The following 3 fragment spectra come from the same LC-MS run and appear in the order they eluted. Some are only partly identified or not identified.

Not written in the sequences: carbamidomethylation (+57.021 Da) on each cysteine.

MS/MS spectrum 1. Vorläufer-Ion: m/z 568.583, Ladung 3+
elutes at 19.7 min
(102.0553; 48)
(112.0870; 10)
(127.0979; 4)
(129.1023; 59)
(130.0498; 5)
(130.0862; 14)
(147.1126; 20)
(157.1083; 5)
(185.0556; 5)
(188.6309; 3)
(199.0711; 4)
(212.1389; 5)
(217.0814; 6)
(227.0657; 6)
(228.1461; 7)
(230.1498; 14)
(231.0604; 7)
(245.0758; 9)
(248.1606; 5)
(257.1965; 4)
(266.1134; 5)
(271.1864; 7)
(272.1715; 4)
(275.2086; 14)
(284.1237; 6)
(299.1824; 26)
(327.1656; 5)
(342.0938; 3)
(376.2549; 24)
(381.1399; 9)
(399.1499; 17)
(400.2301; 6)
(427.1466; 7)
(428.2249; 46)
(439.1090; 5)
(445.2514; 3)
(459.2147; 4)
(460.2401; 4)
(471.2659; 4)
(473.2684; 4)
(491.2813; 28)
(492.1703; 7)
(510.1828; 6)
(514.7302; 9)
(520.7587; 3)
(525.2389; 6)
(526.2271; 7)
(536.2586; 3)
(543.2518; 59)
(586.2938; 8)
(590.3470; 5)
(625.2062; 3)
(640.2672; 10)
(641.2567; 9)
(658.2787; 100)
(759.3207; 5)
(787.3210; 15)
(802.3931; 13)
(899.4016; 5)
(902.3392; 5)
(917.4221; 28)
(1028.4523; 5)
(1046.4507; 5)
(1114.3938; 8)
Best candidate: RAAEDDEDD(-18.01)DVDTKK (prob. 45%); alternatively RAAEDDEDDD(-18.01)VDTKK (prob. 45%)
The peaks do not settle the modification site.
Matched peaks for the leading candidate:
(102.0553; 48) <immonium E>
(112.0870; 10) <immonium R-NH3>
(127.0979; 4) <unknown>
(129.1023; 59) <y1-H2O+>
(130.0498; 5) <unknown>
(130.0862; 14) <y1-NH3+>
(147.1126; 20) <y1+>
(157.1083; 5) <unknown>
(185.0556; 5) <unknown>
(188.6309; 3) <y3++>
(199.0711; 4) <int DT-H2O>
(212.1389; 5) <int TK-H2O>
(217.0814; 6) <int DT>
(227.0657; 6) <int ED-H2O>
(228.1461; 7) <b2+>
(230.1498; 14) <int TK>
(231.0604; 7) <int DD>
(245.0758; 9) <int ED>
(248.1606; 5) <unknown>
(257.1965; 4) <y2-H2O+>
(266.1134; 5) <unknown>
(271.1864; 7) <a3+>
(272.1715; 4) <unknown>
(275.2086; 14) <y2+>
(284.1237; 6) <unknown>
(299.1824; 26) <b3+>
(327.1656; 5) <unknown>
(342.0938; 3) <int EDD(-18.01)>
(376.2549; 24) <y3+>
(381.1399; 9) <unknown>
(399.1499; 17) <unknown>
(400.2301; 6) <a4+>
(427.1466; 7) <int DD(-18.01)DV>
(428.2249; 46) <b4+>
(439.1090; 5) <unknown>
(445.2514; 3) <unknown>
(459.2147; 4) <y8++>
(460.2401; 4) <unknown>
(471.2659; 4) <unknown>
(473.2684; 4) <y4-H2O+>
(491.2813; 28) <y4+>
(492.1703; 7) <unknown>
(510.1828; 6) <unknown>
(514.7302; 9) <y9-H2O++>
(520.7587; 3) <unknown>
(525.2389; 6) <b5-H2O+>
(526.2271; 7) <b5-NH3+>
(536.2586; 3) <unknown>
(543.2518; 59) <b5+>
(586.2938; 8) <unknown>
(590.3470; 5) <y5+>
(625.2062; 3) <unknown>
(640.2672; 10) <b6-H2O+>
(641.2567; 9) <b6-NH3+>
(658.2787; 100) <b6+>
(759.3207; 5) <a7+>
(787.3210; 15) <b7+>
(802.3931; 13) <y7+>
(899.4016; 5) <y8-H2O+>
(902.3392; 5) <b8+>
(917.4221; 28) <y8+>
(1028.4523; 5) <y9-H2O+>
(1046.4507; 5) <unknown>
(1114.3938; 8) <b10+>

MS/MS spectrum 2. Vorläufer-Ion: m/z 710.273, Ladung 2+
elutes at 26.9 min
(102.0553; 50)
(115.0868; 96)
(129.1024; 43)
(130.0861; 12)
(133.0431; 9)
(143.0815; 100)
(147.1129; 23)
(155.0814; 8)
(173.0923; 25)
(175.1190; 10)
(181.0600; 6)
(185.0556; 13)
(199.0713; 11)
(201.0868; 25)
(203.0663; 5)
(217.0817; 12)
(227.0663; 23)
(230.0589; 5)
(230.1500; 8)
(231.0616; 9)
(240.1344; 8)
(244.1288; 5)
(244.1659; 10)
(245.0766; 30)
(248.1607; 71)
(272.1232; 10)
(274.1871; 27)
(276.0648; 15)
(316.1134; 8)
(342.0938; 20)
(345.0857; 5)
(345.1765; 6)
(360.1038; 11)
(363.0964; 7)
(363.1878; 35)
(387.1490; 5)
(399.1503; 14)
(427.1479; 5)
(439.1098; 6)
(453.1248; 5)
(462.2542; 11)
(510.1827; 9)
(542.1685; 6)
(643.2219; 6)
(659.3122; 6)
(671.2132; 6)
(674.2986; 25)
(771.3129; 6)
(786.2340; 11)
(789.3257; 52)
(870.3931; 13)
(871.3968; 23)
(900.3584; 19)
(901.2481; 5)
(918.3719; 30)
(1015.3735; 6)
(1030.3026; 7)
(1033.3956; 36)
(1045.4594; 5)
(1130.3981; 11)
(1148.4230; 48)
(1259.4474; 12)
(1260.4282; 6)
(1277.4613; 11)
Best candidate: AAEDDEDD(-18.01)DVDTK (prob. 45%); alternatively AAEDDEDDD(-18.01)VDTK (prob. 45%)
The peaks do not settle the modification site.
Matched peaks for the leading candidate:
(102.0553; 50) <immonium E>
(115.0868; 96) <a2+>
(129.1024; 43) <y1-H2O+>
(130.0861; 12) <y1-NH3+>
(133.0431; 9) <unknown>
(143.0815; 100) <b2+>
(147.1129; 23) <y1+>
(155.0814; 8) <unknown>
(173.0923; 25) <int AE-CO>
(175.1190; 10) <unknown>
(181.0600; 6) <unknown>
(185.0556; 13) <unknown>
(199.0713; 11) <int DT-H2O>
(201.0868; 25) <int AE>
(203.0663; 5) <int DD-CO>
(217.0817; 12) <int DT>
(227.0663; 23) <int ED-H2O>
(230.0589; 5) <unknown>
(230.1500; 8) <y2-H2O+>
(231.0616; 9) <int DD>
(240.1344; 8) <unknown>
(244.1288; 5) <a3+>
(244.1659; 10) <unknown>
(245.0766; 30) <int ED>
(248.1607; 71) <y2+>
(272.1232; 10) <b3+>
(274.1871; 27) <unknown>
(276.0648; 15) <unknown>
(316.1134; 8) <int AED>
(342.0938; 20) <int EDD(-18.01)>
(345.0857; 5) <unknown>
(345.1765; 6) <y3-H2O+>
(360.1038; 11) <int EDD>
(363.0964; 7) <unknown>
(363.1878; 35) <y3+>
(387.1490; 5) <b4+>
(399.1503; 14) <unknown>
(427.1479; 5) <int DD(-18.01)DV>
(439.1098; 6) <unknown>
(453.1248; 5) <unknown>
(462.2542; 11) <y4+>
(510.1827; 9) <unknown>
(542.1685; 6) <unknown>
(643.2219; 6) <unknown>
(659.3122; 6) <unknown>
(671.2132; 6) <unknown>
(674.2986; 25) <y6+>
(771.3129; 6) <y7-H2O+>
(786.2340; 11) <unknown>
(789.3257; 52) <y7+>
(870.3931; 13) <unknown>
(871.3968; 23) <unknown>
(900.3584; 19) <y8-H2O+>
(901.2481; 5) <unknown>
(918.3719; 30) <y8+>
(1015.3735; 6) <unknown>
(1030.3026; 7) <unknown>
(1033.3956; 36) <y9+>
(1045.4594; 5) <unknown>
(1130.3981; 11) <unknown>
(1148.4230; 48) <y10+>
(1259.4474; 12) <y11-H2O+>
(1260.4282; 6) <y11-NH3+>
(1277.4613; 11) <y11+>

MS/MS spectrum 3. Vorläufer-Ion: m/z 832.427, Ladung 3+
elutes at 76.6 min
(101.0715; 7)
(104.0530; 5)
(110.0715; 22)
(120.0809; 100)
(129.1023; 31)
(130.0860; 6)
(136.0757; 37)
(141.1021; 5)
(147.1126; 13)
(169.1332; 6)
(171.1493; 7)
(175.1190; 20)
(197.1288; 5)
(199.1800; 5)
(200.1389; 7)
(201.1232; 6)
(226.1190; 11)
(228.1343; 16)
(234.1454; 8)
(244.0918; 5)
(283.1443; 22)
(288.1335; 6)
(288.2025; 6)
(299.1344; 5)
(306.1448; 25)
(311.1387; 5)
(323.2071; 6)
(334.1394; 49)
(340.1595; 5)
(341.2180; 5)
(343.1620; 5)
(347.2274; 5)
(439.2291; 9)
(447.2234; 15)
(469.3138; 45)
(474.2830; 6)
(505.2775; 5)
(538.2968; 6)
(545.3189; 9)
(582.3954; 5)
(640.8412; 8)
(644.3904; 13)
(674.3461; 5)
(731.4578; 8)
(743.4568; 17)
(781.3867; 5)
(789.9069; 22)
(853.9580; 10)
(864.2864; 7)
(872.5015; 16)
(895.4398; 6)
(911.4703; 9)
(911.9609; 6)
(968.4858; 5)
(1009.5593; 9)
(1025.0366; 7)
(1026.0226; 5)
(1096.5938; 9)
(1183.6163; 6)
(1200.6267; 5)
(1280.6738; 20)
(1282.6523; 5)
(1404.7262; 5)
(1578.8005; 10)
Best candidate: (+27.99)-TGFINLDKPSNPSSHEVVAWIR (prob. 85%)
Chemical formula: C112H171N31O34
Explained intensity: 59%
Bonds covered: 16 of 21
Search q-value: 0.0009
Matched peaks:
(101.0715; 7) <unknown>
(104.0530; 5) <unknown>
(110.0715; 22) <immonium H>
(120.0809; 100) <immonium F>
(129.1023; 31) <unknown>
(130.0860; 6) <unknown>
(136.0757; 37) <unknown>
(141.1021; 5) <unknown>
(147.1126; 13) <unknown>
(169.1332; 6) <unknown>
(171.1493; 7) <unknown>
(175.1190; 20) <y1+>
(197.1288; 5) <unknown>
(199.1800; 5) <unknown>
(200.1389; 7) <int IN-CO>
(201.1232; 6) <unknown>
(226.1190; 11) <unknown>
(228.1343; 16) <int IN>
(234.1454; 8) <unknown>
(244.0918; 5) <unknown>
(283.1443; 22) <unknown>
(288.1335; 6) <unknown>
(288.2025; 6) <y2+>
(299.1344; 5) <int PSN>
(306.1448; 25) <a3+>
(311.1387; 5) <unknown>
(323.2071; 6) <unknown>
(334.1394; 49) <b3+>
(340.1595; 5) <unknown>
(341.2180; 5) <int INL>
(343.1620; 5) <int NLD>
(347.2274; 5) <unknown>
(439.2291; 9) <unknown>
(447.2234; 15) <b4+>
(469.3138; 45) <unknown>
(474.2830; 6) <y3+>
(505.2775; 5) <y8++>
(538.2968; 6) <unknown>
(545.3189; 9) <y4+>
(582.3954; 5) <unknown>
(640.8412; 8) <y11++>
(644.3904; 13) <y5+>
(674.3461; 5) <b6+>
(731.4578; 8) <unknown>
(743.4568; 17) <y6+>
(781.3867; 5) <y14-NH3++>
(789.9069; 22) <y14++>
(853.9580; 10) <y15++>
(864.2864; 7) <unknown>
(872.5015; 16) <y7+>
(895.4398; 6) <unknown>
(911.4703; 9) <y16++>
(911.9609; 6) <unknown>
(968.4858; 5) <unknown>
(1009.5593; 9) <y8+>
(1025.0366; 7) <y18++>
(1026.0226; 5) <unknown>
(1096.5938; 9) <y9+>
(1183.6163; 6) <y10+>
(1200.6267; 5) <unknown>
(1280.6738; 20) <y11+>
(1282.6523; 5) <unknown>
(1404.7262; 5) <unknown>
(1578.8005; 10) <y14+>

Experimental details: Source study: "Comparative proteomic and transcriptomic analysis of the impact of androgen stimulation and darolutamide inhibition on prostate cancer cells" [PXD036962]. organism=Homo sapiens. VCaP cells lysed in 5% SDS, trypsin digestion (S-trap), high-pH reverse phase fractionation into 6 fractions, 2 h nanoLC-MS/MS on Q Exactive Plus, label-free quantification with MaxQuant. The enzyme used for digestion was trypsin. Fragmentation by HCD; spectra measured on Q Exactive Plus.